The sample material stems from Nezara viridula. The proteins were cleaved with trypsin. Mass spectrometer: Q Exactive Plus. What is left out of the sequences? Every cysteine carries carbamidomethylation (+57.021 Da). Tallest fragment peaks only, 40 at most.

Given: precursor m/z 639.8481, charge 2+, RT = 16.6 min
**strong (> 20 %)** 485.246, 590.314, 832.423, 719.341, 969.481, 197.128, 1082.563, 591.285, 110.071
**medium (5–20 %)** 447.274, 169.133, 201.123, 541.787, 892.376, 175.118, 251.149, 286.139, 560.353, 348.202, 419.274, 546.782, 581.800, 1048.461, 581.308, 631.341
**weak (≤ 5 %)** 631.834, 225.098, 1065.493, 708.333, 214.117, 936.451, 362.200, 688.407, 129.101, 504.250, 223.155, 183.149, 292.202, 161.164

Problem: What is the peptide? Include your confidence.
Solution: VPIHLQSSQNR (confidence 0.99)

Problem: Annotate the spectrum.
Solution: y8++ (485.246), y10++ (590.314), y7 (832.423), y6 (719.341), y8 (969.481), b2 (197.128), y9 (1082.563), y5 (591.285), immonium H (110.071), b4 (447.274), a2 (169.133), y9++ (541.787), y1 (175.118), internal IH (251.149), b5 (560.353), internal PIH (348.202), a4 (419.274), y10-NH3++ (581.800), y10-H2O++ (581.308), b6 (688.407), y4 (504.250), internal IH-CO (223.155), b3-H2O (292.202)

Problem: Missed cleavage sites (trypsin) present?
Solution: No, none.